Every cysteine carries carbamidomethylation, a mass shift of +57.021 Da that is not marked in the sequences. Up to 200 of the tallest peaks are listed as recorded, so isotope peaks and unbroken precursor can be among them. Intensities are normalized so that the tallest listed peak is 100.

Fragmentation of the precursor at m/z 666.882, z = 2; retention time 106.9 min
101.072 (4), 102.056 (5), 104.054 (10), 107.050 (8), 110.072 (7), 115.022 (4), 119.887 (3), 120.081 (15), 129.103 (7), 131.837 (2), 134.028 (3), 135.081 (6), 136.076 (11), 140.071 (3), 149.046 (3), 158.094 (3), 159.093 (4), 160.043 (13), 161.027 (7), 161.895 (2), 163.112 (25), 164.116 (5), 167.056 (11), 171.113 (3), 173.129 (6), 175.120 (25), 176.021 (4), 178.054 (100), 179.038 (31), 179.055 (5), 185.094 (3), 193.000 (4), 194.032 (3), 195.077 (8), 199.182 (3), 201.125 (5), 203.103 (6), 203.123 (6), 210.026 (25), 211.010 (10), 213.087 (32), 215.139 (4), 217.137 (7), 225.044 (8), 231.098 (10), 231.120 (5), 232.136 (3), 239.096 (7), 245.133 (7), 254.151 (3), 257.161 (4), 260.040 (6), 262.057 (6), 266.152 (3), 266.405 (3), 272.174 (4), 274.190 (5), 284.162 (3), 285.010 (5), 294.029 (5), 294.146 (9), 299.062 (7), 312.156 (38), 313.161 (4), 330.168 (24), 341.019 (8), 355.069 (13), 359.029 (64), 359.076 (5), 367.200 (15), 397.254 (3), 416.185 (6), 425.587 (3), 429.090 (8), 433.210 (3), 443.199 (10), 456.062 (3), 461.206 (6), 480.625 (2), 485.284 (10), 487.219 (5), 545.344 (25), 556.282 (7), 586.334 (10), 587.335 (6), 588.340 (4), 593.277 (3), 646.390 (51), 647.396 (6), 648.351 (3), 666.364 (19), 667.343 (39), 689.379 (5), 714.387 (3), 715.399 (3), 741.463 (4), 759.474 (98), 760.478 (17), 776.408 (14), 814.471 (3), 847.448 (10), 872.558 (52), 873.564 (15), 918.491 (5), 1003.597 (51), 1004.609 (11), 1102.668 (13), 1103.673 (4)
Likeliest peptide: ETVMIITGTLVR
Match confidence: very high, 99%
Intensity explained: 44% | Backbone bonds with an ion: 8 of 11 | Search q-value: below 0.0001 | Protein's organism: Homo sapiens
Ion assignments:
* 175.120 = y(1)
* 274.190 = y(2)
* 545.344 = y(5)
* 646.390 = y(6)
* 759.474 = y(7)
* 872.558 = y(8)
* 1003.597 = y(9)
* 1102.668 = y(10)
* 231.098 = b(2)
* 330.168 = b(3)
* 461.206 = b(4)
* 158.094 = y(1)-17
* 257.161 = y(2)-17
* 741.463 = y(7)-18
* 213.087 = b(2)-18
* 312.156 = b(3)-18
* 443.199 = b(4)-18
* 556.282 = b(5)-18
* 102.056 = a(1)
* 203.103 = a(2)
* 433.210 = a(4)
* 173.129 = int(TV-28)
* 201.125 = int(TV)
* 215.139 = int(IT)
* 217.137 = int(MI-28)
* 245.133 = int(MI)
* 104.054 = Imm-M
* 313.161 = b(3)-18 M+1
* 647.396 = y(6) M+1
* 760.478 = y(7) M+1
* 873.564 = y(8) M+1
* 1103.673 = y(10) M+1

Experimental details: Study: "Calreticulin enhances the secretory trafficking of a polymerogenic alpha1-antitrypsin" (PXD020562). Organism of origin: Homo sapiens. Experimental condition: strain: Huh7.5; material: hepatoma cells; treatment: transfected with eYFP-ATZ; extract: GFP-Trap pull-down of eYFP-ATZ. Proteins were cut into peptides with trypsin. MS/MS fragmentation: HCD.